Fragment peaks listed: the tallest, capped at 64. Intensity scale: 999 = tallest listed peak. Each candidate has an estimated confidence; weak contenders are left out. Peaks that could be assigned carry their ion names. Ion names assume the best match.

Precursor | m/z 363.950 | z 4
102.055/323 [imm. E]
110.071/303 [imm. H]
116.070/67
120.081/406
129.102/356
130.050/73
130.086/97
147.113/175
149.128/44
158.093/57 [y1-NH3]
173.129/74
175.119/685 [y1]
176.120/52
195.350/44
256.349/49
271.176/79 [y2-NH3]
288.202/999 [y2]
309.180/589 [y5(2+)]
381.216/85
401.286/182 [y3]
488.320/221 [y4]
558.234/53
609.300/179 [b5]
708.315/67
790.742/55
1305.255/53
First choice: KDIDHNIESIIR, almost certain
PTMs: none
Molecular formula: C62H105N19O21
Matched intensity: 67%
Measured neutral mass: 1451.771 Da
Order not shown by the fragments: K1-H5, N6-I7

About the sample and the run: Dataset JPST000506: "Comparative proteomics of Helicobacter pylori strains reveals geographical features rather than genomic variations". Sample details: organism: Helicobacter pylori. Protein cleavage by trypsin.